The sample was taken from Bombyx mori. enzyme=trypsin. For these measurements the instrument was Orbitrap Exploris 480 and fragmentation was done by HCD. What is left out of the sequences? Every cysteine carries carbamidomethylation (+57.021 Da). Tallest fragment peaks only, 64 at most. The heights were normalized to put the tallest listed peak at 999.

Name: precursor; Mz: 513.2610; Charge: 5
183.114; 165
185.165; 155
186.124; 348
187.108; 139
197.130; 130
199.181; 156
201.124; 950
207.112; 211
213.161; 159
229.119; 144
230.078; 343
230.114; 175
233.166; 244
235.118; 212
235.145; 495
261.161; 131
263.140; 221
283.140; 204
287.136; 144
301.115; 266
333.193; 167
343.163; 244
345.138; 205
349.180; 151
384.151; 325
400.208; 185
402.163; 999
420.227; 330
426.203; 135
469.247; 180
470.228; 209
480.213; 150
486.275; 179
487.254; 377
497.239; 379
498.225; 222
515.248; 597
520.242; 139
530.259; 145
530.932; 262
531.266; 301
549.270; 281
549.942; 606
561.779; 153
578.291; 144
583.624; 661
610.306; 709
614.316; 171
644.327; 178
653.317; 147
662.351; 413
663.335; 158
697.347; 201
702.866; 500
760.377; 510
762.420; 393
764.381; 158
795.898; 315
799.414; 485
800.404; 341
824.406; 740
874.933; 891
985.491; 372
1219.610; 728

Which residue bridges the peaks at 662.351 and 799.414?
The step is 137.063; histidine (H) has residue mass 137.059 and matches it.

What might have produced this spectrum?
TANDLVTVTGADGKPHWHIESWK, probability 99%

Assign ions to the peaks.
b4 402.163 | VT internal 201.124 | y15++ 874.933 | y14++ 824.406 | y9 1219.610 | y9++ 610.306 | y15+++ 583.624 | y14+++ 549.942 | b5 515.248 | y12++ 760.377 | y11++ 702.866 | y6 799.414 | y5 662.351 | b5-H2O 497.239 | a5 487.254 | y7 985.491 | GK internal 186.124 | ND internal 230.078 | y3 420.227 | b4-H2O 384.151 | y13++ 795.898 | y13+++ isotope 531.266 | y4 549.270 | AND internal 301.115 | y13+++ 530.932 | NDL internal 343.163 | b5-NH3 498.225 | PH internal 235.118 | b7-H2O 697.347 | y6++ 400.208 | TGA internal 230.114 | b6 614.316 | y2 333.193 | VT-H2O internal 183.114 | LV internal 213.161 | b14-H2O++ 663.335 | LV-CO internal 185.165 | y8++ 561.779 | b3 287.136 | DL internal 229.119